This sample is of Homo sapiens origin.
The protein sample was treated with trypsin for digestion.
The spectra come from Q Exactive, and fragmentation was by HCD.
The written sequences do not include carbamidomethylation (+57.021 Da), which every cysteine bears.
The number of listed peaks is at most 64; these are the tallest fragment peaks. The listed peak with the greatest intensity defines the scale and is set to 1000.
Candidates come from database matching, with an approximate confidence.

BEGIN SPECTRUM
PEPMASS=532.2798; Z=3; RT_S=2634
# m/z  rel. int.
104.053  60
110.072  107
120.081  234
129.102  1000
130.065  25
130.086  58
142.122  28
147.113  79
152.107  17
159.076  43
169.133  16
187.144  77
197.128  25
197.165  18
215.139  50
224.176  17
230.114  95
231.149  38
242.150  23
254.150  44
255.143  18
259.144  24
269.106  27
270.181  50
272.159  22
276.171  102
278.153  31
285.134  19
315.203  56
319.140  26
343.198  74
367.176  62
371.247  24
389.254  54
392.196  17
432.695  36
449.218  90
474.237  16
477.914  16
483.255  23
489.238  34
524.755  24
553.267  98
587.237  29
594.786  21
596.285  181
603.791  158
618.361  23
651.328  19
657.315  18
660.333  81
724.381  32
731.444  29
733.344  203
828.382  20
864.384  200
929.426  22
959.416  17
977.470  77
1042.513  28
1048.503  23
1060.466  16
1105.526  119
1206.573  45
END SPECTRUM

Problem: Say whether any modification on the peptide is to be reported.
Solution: No, nothing to report.

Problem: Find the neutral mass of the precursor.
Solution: 1593.818 Da, found by subtracting 1.00728 from the m/z and multiplying the difference by 3.

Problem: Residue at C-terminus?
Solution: Lysine, i.e. K.

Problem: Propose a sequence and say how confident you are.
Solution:
1. LTGAIMHFGNMKFK	99%

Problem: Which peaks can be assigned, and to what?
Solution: immonium M = 104.053, immonium H = 110.072, immonium F = 120.081, y1-H2O = 129.102, y1-NH3 = 130.086, y1 = 147.113, a2 = 187.144, b2-H2O = 197.128, b2 = 215.139, int. TGA = 230.114, int. GAI = 242.150, b3-H2O = 254.150, b3 = 272.159, y2-H2O = 276.171, a4 = 315.203, int. FGN = 319.140, b4 = 343.198, b12(2+) = 651.328, b7 = 724.381, b10 = 1042.513